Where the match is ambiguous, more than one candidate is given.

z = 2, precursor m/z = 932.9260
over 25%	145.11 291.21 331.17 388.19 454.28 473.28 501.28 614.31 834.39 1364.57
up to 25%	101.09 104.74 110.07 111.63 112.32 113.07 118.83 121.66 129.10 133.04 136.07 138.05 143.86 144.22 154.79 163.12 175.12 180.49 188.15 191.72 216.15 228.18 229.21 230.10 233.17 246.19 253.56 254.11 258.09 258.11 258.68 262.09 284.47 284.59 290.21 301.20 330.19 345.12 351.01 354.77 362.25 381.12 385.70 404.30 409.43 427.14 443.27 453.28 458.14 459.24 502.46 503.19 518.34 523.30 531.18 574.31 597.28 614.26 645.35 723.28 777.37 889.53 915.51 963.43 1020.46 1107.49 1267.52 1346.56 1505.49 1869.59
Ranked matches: {"(itraq4)-ADGIPC(cam)SGEGYC(cam)YK(itraq4)": "very strong, 99%"}
Modifications: an iTRAQ 4-plex tag on the N-terminus, carbamidomethylation on C6, carbamidomethylation on C12 and an iTRAQ 4-plex tag on K14 | Calculated mass: 1863.8375 Da | Precursor mass error: -0.0 ppm | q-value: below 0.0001 | Measured neutral mass: 1863.837 Da | Order not fixed by the main ion series: none
Explained peaks: C(cam) immonium 133.04 | Y immonium 136.07 | cleaved tag 145.11 | a1 188.15 | b1 216.15 | PC(cam)-CO internal 230.10 | PC(cam) internal 258.09 | y1 291.21 | b2 331.17 | PC(cam)S internal 345.12 | GYC(cam) internal 381.12 | b3 388.19 | y2 454.28 | a4 473.28 | b4 501.28 | PC(cam)SGE internal 531.18 | y3-NH3 597.28 | y3 614.31 | y4 777.37 | y5 834.39 | y6 963.43 | y7 1020.46 | y8 1107.49 | y9 1267.52 | y10-H2O 1346.56 | y10 1364.57

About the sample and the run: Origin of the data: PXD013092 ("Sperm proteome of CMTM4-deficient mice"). Material from Mus musculus was analysed. The peptides come from proteins digested with trypsin. The mass spectrometer was Q Exactive.